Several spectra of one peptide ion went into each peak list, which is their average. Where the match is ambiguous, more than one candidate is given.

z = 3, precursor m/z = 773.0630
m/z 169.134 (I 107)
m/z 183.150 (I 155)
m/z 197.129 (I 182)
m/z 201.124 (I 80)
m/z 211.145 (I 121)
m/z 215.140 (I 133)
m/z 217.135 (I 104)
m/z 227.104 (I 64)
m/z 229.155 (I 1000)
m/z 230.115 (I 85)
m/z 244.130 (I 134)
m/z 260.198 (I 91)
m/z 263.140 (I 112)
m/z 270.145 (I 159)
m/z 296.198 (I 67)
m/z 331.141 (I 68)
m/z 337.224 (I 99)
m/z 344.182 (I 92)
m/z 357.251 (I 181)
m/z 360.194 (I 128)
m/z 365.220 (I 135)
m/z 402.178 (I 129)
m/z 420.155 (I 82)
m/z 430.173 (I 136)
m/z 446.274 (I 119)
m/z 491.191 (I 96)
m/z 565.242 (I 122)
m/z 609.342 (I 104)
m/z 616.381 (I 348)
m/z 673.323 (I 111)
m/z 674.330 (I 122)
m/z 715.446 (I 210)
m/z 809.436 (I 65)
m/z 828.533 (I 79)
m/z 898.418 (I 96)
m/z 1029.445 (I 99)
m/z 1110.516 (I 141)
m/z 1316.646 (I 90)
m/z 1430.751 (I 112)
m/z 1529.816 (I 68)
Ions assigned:
b2-H2O+	197.129
b2+	215.140
b4-H2O++	217.135
y2-H2O+	244.130
y4-NH3+	491.191
b6+	609.342
b8+	809.436
y9+	1110.516
Candidate peptides:
1. TIHVSAVTLGN[Deamidated]IFNDIIDMDK, 60%

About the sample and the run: The sample was obtained from Escherichia coli. Fragmentation was carried out by HCD.